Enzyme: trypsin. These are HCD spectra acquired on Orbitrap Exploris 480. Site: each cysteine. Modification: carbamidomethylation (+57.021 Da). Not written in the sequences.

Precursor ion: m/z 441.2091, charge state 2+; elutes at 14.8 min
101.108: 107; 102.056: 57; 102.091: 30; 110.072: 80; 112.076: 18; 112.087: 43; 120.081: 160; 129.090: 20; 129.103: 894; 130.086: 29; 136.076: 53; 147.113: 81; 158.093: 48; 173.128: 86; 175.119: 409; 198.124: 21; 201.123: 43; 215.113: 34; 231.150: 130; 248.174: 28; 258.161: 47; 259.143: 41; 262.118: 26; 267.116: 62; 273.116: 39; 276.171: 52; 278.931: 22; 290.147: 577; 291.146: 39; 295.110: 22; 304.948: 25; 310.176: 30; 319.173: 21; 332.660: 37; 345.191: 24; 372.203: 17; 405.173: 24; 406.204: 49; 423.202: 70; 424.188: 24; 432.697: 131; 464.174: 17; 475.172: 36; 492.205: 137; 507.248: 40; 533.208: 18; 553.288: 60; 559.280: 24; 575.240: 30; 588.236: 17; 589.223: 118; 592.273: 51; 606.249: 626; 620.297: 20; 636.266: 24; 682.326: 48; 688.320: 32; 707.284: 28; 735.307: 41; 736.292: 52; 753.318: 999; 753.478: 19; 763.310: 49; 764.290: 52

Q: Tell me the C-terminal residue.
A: R = arginine.

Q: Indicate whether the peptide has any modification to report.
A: Modifications to report: none.

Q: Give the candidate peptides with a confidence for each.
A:
#1 KFNSDDR, 0.99

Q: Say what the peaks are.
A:
* 101.108 = a1
* 112.087 = imm(R-NH3)
* 120.081 = imm(F)
* 158.093 = y1-NH3
* 175.119 = y1
* 248.174 = a2
* 258.161 = b2-H2O
* 259.143 = b2-NH3
* 262.118 = int. FN
* 273.116 = y2-NH3
* 276.171 = b2
* 290.147 = y2
* 372.203 = b3-H2O
* 405.173 = y3
* 432.697 = p-NH3++
* 492.205 = y4
* 588.236 = y5-H2O
* 589.223 = y5-NH3
* 592.273 = b5
* 606.249 = y5
* 735.307 = y6-H2O
* 736.292 = y6-NH3
* 753.318 = y6

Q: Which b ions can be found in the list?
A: b2 and b5.

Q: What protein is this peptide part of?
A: Apolipophorins (A0A8R2AHC4), residues 596 to 602 (not unique: other genes encoding it, 2).